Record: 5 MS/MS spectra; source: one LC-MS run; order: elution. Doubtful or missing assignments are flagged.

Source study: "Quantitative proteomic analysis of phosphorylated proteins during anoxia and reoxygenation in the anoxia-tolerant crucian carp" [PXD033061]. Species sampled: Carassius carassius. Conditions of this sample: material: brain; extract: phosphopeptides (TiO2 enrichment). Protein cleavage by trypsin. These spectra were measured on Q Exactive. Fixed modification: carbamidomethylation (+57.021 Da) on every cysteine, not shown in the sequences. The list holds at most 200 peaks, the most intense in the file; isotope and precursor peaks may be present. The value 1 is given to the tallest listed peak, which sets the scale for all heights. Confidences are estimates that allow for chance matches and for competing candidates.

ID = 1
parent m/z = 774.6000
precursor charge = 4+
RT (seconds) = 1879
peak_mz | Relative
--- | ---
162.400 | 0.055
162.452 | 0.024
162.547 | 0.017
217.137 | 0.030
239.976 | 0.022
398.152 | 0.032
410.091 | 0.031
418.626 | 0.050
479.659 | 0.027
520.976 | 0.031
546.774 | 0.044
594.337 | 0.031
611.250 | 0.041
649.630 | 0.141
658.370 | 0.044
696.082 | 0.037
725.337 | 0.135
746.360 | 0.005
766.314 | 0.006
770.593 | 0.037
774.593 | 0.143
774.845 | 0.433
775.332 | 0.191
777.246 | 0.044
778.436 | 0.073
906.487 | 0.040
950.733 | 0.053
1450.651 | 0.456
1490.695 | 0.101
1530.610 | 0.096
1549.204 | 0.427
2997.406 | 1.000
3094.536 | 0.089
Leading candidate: DSRHDS[Phospho]DAEDDDDVKKPALQSSVVATSK - 0.80; DS[Phospho]RHDSDAEDDDDVKKPALQSSVVATSK - 0.10
The peaks do not settle the modification site.
Identified fragments (top candidate): 398.152 = b(7)-H3PO4^2, 594.337 = y(12)^2, 611.250 = b(5), 658.370 = y(13)^2, 777.246 = b(13)^2, 778.436 = y(8), 906.487 = y(9), 1490.695 = y(27)^2

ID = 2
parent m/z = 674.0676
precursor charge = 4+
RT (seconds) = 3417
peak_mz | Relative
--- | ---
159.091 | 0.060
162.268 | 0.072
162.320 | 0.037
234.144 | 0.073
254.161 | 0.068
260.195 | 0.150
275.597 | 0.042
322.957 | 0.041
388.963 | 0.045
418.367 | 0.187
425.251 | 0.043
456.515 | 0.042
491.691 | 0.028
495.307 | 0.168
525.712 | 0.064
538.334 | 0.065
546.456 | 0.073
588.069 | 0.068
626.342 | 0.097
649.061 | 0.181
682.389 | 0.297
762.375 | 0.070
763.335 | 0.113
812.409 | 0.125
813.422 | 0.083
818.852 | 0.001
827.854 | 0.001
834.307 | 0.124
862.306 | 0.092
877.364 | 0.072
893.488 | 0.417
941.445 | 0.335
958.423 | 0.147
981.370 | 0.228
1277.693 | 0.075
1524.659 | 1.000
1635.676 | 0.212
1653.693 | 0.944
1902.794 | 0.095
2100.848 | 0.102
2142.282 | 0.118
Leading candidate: KPAQISGPGGFEGGDRDFDGNSEDLK - 0.90
Matched intensity: 51%
Bond coverage: 8 of 25
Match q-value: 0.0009
Residues the ladder does not order: K1-Q4, S6-G7, P8-G10, G13-D19, G20-D24, L25-K26
Identified fragments: 260.195 = y(2), 425.251 = b(4), 538.334 = b(5), 682.389 = b(7), 762.375 = y(7), 818.852 = y(15)-NH3^2, 893.488 = b(10), 1524.659 = y(14), 1635.676 = y(15)-H2O, 1653.693 = y(15)

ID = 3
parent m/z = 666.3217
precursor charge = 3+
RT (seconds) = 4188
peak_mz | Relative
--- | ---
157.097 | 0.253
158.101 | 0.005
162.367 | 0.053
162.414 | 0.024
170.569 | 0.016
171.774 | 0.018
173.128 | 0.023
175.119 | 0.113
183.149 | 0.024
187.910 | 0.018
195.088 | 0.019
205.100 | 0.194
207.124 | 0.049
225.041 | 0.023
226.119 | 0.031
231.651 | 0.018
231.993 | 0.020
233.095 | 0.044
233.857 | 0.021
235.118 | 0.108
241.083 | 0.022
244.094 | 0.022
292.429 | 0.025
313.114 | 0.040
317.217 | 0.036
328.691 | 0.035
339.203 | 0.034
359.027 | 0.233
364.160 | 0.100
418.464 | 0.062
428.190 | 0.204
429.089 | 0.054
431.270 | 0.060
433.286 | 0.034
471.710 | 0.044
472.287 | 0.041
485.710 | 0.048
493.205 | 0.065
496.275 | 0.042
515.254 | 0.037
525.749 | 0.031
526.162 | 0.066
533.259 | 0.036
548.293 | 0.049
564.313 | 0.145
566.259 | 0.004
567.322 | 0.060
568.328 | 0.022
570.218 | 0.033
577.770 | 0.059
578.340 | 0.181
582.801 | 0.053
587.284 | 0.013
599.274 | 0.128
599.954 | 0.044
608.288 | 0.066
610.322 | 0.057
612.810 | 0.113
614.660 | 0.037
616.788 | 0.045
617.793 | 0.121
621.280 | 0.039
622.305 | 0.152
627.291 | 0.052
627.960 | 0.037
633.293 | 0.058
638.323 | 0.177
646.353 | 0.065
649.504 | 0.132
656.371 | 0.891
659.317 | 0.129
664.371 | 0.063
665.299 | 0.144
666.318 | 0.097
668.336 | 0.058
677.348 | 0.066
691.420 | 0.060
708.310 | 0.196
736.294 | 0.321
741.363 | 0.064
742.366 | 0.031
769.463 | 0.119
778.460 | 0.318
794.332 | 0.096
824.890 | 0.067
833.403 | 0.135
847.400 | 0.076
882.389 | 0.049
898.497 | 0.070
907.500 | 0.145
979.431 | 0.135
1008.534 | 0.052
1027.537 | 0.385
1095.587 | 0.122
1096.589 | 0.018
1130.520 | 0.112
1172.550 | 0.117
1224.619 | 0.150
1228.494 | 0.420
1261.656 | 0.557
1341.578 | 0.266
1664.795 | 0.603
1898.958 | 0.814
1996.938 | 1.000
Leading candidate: SRDS[Phospho]PIPHEELPSPLSR - 0.60; S[Phospho]RDSPIPHEELPSPLSR - 0.35
The peaks do not settle the modification site.
Identified fragments (top candidate): 175.119 = y(1), 328.691 = y(6)^2, 364.160 = int(PHE), 428.190 = b(4)-H3PO4, 472.287 = y(4), 485.710 = b(8)^2, 493.205 = int(PHEE), 526.162 = b(4), 582.801 = y(10)^2, 622.305 = b(11)-H3PO4^2, 638.323 = b(6)-H3PO4, 656.371 = y(6), 666.318 = p^3, 708.310 = a(6), 736.294 = b(6), 769.463 = y(7), 898.497 = y(8), 1027.537 = y(9), 1130.520 = b(10)-H3PO4, 1228.494 = b(10), 1261.656 = y(11), 1341.578 = b(11), 1996.938 = p

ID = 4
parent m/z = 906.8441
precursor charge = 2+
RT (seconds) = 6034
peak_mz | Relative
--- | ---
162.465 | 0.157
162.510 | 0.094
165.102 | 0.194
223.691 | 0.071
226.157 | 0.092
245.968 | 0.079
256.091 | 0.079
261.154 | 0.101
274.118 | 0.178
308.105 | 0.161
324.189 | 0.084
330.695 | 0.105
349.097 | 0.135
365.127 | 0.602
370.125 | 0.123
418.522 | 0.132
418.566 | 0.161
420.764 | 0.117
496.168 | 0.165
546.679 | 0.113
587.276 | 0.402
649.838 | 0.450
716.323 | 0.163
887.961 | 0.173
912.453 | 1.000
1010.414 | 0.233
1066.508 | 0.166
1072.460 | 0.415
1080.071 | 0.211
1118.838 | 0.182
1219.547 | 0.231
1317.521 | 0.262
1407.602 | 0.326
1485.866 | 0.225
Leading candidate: FCGMFCPVEGS[Phospho]AENK - 0.99
Matched intensity: 43%
Bond coverage: 5 of 14
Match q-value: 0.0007
Residues the ladder does not order: F1-C2, F5-C6, P7-E13, N14-K15
Identified fragments: 261.154 = y(2), 308.105 = b(2), 349.097 = int(CGM), 365.127 = b(3), 496.168 = b(4), 587.276 = y(6)-H3PO4, 716.323 = y(7)-H3PO4, 1010.414 = y(9), 1072.460 = y(10)-H3PO4, 1219.547 = y(11)-H3PO4, 1317.521 = y(11), 1407.602 = y(13)-H3PO4

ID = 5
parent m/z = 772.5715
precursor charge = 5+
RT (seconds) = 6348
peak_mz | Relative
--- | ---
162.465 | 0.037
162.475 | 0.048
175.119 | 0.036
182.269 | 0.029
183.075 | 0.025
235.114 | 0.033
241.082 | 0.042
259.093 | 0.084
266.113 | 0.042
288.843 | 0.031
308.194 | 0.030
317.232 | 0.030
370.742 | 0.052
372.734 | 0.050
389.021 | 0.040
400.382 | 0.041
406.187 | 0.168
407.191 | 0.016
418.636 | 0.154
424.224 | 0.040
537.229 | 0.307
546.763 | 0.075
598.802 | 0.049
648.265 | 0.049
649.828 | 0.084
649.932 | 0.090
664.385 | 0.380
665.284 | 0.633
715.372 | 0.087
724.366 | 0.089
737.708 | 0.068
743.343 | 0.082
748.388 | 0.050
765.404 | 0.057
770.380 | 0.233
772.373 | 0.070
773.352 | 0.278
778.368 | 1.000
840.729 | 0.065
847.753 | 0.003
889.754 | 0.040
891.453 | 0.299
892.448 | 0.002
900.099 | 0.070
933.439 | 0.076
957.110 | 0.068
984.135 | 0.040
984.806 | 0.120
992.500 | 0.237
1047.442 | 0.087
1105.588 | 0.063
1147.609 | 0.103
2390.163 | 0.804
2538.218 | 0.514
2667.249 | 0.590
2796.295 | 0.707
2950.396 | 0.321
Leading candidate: YDKPPLRPHLYPQHS[Phospho]VDLATEEEATLIQMCAR - 0.45; YDKPPLRPHLY[Phospho]PQHSVDLATEEEATLIQMCAR - 0.35; YDKPPLRPHLYPQHSVDLAT[Phospho]EEEATLIQMCAR - 0.05
The peaks do not settle the modification site.
Identified fragments (top candidate): 175.119 = y(1), 241.082 = int(EE-H2O), 259.093 = int(EE), 308.194 = int(PPL), 406.187 = y(3), 407.191 = y(3)+i, 537.229 = y(4), 648.265 = y(5)-NH3, 665.284 = y(5), 778.368 = y(6), 889.754 = b(22)^3, 891.453 = y(7), 892.448 = y(7)+i, 992.500 = y(8), 2538.218 = b(21), 2667.249 = b(22), 2796.295 = b(23), 2950.396 = b(25)-H2O